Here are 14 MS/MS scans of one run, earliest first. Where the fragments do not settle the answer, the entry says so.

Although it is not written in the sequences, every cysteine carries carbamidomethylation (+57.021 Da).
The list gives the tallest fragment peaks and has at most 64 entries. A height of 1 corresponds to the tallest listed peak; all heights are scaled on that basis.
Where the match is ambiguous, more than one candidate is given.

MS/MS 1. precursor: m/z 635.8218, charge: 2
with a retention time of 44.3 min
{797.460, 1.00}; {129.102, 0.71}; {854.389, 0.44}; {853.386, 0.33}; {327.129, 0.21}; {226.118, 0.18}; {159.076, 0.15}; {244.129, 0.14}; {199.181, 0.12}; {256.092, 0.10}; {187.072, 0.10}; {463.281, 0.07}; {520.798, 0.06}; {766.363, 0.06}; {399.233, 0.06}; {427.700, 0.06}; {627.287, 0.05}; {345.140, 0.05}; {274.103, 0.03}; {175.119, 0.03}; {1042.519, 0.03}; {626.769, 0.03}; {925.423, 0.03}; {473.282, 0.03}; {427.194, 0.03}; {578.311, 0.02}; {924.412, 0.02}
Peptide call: GTDAQGQPVELR
Confidence in the match: medium
Assignments: b4-18 327.129, b2 159.076, b3-18 256.092, y3-18 399.233, b4 345.140, b3 274.103, y1 175.119

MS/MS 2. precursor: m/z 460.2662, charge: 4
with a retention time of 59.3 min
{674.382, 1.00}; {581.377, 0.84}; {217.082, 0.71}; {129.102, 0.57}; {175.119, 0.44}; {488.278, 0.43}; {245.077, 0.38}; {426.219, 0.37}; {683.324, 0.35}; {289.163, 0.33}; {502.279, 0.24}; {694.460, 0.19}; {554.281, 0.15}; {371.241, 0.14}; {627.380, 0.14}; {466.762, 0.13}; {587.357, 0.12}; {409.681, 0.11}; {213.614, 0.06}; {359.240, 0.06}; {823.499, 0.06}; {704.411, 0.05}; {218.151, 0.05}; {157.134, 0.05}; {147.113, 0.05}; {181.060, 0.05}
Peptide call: none found

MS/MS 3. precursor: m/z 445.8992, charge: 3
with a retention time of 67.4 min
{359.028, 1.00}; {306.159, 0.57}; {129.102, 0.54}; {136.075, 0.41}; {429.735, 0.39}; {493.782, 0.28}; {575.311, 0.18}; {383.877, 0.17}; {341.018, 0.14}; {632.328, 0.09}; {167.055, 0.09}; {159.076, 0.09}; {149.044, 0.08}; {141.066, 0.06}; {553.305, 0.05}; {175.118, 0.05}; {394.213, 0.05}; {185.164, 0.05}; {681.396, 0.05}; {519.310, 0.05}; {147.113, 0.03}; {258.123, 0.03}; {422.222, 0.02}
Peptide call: ADYKAPLRDMR
Confidence in the match: high
PTMs: none | Calculated monoisotopic mass: 1334.6765 Da
Assignments: y2 306.159, imm(Y) 136.075, y7^2 429.735, y8^2 493.782, y9^2 575.311, y9^3 383.877, a2 159.076, y1 175.118, y6^2 394.213, y10^3 422.222

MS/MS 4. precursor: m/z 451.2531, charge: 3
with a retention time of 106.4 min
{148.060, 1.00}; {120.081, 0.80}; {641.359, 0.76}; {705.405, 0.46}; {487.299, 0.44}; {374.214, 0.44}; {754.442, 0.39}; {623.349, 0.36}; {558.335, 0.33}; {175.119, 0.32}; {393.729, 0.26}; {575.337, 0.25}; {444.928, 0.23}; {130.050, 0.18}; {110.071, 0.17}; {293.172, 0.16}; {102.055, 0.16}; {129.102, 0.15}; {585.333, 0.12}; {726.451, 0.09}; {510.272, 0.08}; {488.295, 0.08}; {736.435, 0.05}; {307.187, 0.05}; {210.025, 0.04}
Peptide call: unassigned

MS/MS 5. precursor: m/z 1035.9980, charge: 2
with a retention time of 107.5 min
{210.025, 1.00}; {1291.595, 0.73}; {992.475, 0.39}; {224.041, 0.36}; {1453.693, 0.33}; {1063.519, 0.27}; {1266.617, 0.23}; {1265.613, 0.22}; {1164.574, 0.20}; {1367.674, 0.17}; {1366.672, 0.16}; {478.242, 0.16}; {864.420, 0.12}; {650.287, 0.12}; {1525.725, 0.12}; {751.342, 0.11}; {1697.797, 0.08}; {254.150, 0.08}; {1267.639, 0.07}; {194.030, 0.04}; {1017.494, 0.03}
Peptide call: no reliable match
A peptide near this m/z would explain some peaks: VTATGDASTTTAGALTGDATMR/2 at m/z 1034.99, with y4 478.242, y7 751.342, y8 864.420, y11 1063.519, y12 1164.574, y13 1265.613, y14 1366.672, y15 1453.693

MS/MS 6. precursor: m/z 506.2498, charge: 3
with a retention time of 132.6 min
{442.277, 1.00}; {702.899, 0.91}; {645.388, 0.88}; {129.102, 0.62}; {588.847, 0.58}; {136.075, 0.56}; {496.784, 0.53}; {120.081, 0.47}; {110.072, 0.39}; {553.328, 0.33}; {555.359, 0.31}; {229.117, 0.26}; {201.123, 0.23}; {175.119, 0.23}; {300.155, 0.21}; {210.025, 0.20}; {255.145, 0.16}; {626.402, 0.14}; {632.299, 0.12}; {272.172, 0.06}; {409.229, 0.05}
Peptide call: EVYHCMAALGLPR
Confidence in the match: fairly high
PTMs: only the fixed ones | Calculated monoisotopic mass: 1515.7326 Da
Assignments: y4 442.277, imm(Y) 136.075, imm(H) 110.072, y5 555.359, b2 229.117, a2 201.123, y1 175.119, y2-17 255.145, y6 626.402, y2 272.172

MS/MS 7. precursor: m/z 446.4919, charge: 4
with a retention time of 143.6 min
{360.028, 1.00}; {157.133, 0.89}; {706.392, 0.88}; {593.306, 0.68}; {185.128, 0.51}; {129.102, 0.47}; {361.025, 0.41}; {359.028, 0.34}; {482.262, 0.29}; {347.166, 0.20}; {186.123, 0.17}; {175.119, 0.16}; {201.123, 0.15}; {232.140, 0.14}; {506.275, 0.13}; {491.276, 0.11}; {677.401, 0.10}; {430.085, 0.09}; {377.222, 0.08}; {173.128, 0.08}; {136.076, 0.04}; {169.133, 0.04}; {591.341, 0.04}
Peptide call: none found

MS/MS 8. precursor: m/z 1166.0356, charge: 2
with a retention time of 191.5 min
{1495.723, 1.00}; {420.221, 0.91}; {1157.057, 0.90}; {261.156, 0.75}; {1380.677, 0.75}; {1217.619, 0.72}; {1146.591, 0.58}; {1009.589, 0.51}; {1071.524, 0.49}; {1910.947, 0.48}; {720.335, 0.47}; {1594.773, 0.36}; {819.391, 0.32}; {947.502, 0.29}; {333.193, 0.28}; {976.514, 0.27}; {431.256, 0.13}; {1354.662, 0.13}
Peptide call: FTTEEEVDYAAQKVCEAVNK
Confidence in the match: fairly high
PTMs: only the fixed ones | Calculated monoisotopic mass: 2330.0736 Da
Assignments: y13 1495.723, precursor-18^2 1157.057, y2 261.156, y12 1380.677, y11 1217.619, y10 1146.591, y6 720.335, y14 1594.773, y7 819.391, y8 947.502, y4 431.256

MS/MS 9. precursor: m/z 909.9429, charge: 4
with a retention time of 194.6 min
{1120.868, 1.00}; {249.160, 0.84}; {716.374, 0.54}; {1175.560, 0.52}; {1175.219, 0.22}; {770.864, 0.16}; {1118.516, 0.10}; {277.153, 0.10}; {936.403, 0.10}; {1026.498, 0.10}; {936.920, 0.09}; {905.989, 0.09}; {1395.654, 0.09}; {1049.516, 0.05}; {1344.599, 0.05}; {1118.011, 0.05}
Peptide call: IYGGGILSSPKETVYSLSDEPEHQAFDPIEAMR
Confidence in the match: low
Other possibilities: IYGGGILSSPKETVYSLSDEPEHQAFDPLEAMR (very low)
These differ only by I and L, which have the same mass.
Assignments, taking the likeliest candidate: y31^3 1120.868, a2 249.160, y6 716.374, y32^3 isotope 1175.560, y32^3 1175.219, y13^2 770.864, y19^2 isotope 1118.516, b2 277.153, y16^2 936.403, y9 1049.516, y19^2 1118.011

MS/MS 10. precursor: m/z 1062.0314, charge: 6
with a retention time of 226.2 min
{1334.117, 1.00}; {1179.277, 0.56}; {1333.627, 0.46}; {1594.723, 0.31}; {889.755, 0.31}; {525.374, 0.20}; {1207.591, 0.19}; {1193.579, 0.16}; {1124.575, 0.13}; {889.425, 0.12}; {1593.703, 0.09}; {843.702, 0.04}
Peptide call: no peptide assigned

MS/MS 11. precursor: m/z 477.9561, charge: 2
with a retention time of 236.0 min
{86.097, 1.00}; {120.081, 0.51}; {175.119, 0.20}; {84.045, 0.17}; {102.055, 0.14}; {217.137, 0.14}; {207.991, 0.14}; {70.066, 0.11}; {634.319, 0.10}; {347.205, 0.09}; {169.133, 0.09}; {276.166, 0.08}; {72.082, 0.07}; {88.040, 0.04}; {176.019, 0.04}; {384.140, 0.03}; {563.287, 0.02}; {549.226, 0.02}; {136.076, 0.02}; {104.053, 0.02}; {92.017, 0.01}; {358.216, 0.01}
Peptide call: not identified

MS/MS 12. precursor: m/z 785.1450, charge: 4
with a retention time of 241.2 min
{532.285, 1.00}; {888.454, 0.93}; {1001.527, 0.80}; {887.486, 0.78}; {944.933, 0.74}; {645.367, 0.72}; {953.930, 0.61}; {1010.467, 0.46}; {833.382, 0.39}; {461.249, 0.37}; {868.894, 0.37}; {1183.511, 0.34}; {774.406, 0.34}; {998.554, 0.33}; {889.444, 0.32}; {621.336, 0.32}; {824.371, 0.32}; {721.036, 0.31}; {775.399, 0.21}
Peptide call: YWIAEHHDMPGIGSAATSLVINEIANATR
Confidence in the match: fairly high
PTMs: none | Calculated monoisotopic mass: 3136.5400 Da
Assignments: y5 532.285, y8 888.454, y9 1001.527, y6 645.367, b18-18^2 953.930, b19-18^2 1010.467, b15^2 833.382, y4 461.249, b16^2 868.894, b9 1183.511, y7 774.406, b15-18^2 824.371

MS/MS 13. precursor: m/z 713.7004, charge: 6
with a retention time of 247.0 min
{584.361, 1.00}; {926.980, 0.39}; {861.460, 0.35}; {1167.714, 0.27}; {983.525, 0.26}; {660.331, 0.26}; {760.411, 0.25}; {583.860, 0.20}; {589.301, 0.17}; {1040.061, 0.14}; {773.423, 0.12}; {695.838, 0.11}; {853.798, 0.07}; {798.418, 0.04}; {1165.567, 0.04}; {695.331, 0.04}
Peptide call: none found

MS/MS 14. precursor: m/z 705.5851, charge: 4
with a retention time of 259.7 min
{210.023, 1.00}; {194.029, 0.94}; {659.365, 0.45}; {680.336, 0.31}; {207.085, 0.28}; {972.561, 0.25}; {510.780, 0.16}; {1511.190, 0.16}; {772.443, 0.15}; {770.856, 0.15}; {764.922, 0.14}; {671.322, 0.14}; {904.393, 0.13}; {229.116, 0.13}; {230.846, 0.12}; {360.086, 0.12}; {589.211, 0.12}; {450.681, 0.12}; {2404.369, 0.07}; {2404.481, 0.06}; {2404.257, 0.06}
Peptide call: none found

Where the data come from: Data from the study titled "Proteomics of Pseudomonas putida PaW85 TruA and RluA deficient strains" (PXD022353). The sample analysed here came from Pseudomonas putida KT2440. Recorded for this sample: strain: PaW85 (KT2440 isogenic); material: whole cells; genotype: truA deletion; medium: M9 glucose + casamino acids; time: mid-log phase. The proteins were cleaved with trypsin. What were the spectra measured on? LTQ Orbitrap XL.